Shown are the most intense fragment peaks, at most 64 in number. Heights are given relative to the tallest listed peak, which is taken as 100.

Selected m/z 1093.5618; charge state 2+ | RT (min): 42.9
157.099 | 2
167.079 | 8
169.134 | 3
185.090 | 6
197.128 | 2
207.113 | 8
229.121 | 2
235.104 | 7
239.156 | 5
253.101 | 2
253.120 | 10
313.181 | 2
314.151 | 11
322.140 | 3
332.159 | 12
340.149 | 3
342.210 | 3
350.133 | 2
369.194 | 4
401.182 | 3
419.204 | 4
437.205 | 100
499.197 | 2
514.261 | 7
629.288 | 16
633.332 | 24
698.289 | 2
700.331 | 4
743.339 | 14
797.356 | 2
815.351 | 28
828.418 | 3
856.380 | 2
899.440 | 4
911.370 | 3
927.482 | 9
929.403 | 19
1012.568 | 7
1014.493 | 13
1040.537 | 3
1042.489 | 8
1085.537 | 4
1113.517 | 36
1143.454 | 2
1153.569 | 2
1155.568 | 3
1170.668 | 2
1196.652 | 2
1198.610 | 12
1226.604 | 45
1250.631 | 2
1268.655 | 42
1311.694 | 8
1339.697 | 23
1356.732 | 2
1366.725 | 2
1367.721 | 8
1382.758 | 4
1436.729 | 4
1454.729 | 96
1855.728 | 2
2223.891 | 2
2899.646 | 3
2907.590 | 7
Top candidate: ADIREDDNIAIIDVPVPSFS - 0.99
Chemical formula: C96H152N24O34 | Intensity explained: 75% | Bonds covered: 12 of 19 | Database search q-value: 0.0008 | Protein's organism: Homo sapiens
Fragment matches: y2 253.120; y3 340.149; y4 437.205; y6 633.332; b6 700.331; b7 815.351; b8 929.403; b9 1042.489; b10 1113.517; b11 1226.604; b12 1339.697; b13 1454.729; y2-H2O 235.104; y3-H2O 322.140; y4-H2O 419.204; b7-H2O 797.356; b8-H2O 911.370; b13-H2O 1436.729; a9 1014.493; a10 1085.537; a11 1198.610; a12 1311.694; internal PS-CO 157.099; internal PS-H2O 167.079; internal VP-CO 169.134; internal PS 185.090; internal VP 197.128; internal DI 229.121; internal PSF-H2O 314.151; internal PSF 332.159; internal IID 342.210; internal RED 401.182; internal DIRE 514.261

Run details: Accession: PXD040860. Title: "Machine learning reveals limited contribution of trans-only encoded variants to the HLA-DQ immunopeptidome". Species of origin: Homo sapiens. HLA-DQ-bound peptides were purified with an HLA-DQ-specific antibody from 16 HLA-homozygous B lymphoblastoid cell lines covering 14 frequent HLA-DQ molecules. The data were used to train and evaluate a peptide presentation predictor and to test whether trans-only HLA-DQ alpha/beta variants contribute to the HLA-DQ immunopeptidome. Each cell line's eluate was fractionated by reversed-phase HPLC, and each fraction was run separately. Sample details: run type: fraction series; strain: IHW09063; material: HLA-homozygous B lymphoblastoid cells; medium: RPMI with 15% fetal bovine serum and sodium pyruvate; extract: HLA-DQ-bound peptides (SPVL3 antibody affinity eluate); fraction: RP-HPLC fraction 25. No enzymatic digestion preceded the measurement of these peptides. Acquisition instrument: TripleTOF 5600.